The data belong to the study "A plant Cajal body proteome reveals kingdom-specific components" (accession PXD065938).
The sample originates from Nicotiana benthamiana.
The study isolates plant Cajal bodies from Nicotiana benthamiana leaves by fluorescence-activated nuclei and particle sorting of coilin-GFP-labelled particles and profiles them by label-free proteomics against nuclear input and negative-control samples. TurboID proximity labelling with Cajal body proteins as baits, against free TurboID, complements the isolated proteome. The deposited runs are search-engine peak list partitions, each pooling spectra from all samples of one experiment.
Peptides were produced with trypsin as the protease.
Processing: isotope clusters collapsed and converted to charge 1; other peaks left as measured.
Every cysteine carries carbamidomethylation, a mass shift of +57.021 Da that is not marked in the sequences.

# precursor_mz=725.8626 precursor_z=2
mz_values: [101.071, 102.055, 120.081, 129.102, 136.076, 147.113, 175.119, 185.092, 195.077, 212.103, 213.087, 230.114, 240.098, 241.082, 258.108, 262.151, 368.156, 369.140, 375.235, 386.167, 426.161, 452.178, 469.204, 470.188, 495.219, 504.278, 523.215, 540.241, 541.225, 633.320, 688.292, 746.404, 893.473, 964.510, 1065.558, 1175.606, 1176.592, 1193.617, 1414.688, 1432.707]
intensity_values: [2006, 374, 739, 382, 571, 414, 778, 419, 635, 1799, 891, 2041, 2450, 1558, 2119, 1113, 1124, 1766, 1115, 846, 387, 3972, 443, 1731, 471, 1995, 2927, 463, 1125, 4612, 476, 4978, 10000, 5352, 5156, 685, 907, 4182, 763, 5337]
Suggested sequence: QEQTAFIEEISR
Probability correct: 99%
Alternative assignments: none
Elemental formula: C62H99N17O23
Error: +0.5 ppm
Intensity explained: 76%
Residues whose order the peaks leave open: Q1-E2
Identified fragments: {"175.119": "y1", "262.151": "y2", "375.235": "y3", "504.278": "y4", "633.320": "y5", "746.404": "y6", "893.473": "y7", "964.510": "y8", "1065.558": "y9", "1193.617": "y10", "258.108": "b2", "386.167": "b3", "1175.606": "y10-H2O", "1176.592": "y10-NH3", "240.098": "b2-H2O", "241.082": "b2-NH3", "368.156": "b3-H2O", "369.140": "b3-NH3", "469.204": "b4-H2O", "470.188": "b4-NH3", "540.241": "b5-H2O", "541.225": "b5-NH3", "688.292": "b6-NH3", "101.071": "a1", "230.114": "a2", "102.055": "Imm-E", "120.081": "Imm-F"}